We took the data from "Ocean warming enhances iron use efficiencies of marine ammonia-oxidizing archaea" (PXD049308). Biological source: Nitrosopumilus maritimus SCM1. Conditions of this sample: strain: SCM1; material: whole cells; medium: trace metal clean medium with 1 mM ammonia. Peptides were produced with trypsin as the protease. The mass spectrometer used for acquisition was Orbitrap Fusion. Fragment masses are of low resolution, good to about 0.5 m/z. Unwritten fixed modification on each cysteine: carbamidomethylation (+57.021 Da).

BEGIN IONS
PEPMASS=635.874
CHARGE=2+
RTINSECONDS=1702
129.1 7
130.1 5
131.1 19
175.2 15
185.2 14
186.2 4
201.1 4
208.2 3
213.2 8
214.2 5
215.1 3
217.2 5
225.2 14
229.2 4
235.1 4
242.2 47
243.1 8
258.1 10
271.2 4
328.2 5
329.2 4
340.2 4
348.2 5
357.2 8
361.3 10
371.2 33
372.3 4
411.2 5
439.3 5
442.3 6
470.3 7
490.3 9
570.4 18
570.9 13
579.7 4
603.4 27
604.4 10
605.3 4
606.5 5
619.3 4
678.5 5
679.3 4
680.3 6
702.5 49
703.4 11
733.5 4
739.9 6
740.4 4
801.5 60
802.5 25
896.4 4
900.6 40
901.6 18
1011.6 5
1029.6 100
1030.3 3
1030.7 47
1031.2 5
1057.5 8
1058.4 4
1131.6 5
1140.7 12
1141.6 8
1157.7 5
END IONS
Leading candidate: IQEVVVLESVR
Probability: 99%
Chemical formula: C56H99N15O18
Backbone bonds with an ion: 9 of 10
From protein: Tetratricopeptide TPR_2 repeat protein (Nmar_0681, A9A488)
Peaks accounted for: 175.2 (y1) | 225.2 (b2-NH3) | 242.2 (b2) | 361.3 (y3) | 371.2 (b3) | 372.3 (b3 isotope) | 442.3 (a4) | 470.3 (b4) | 490.3 (y4) | 570.4 (y10-H2O²⁺) | 603.4 (y5) | 604.4 (y5 isotope) | 702.5 (y6) | 703.4 (y6 isotope) | 801.5 (y7) | 802.5 (y7 isotope) | 900.6 (y8) | 901.6 (y8 isotope) | 1011.6 (y9-H2O) | 1029.6 (y9) | 1140.7 (y10-NH3) | 1141.6 (y10-NH3 isotope) | 1157.7 (y10)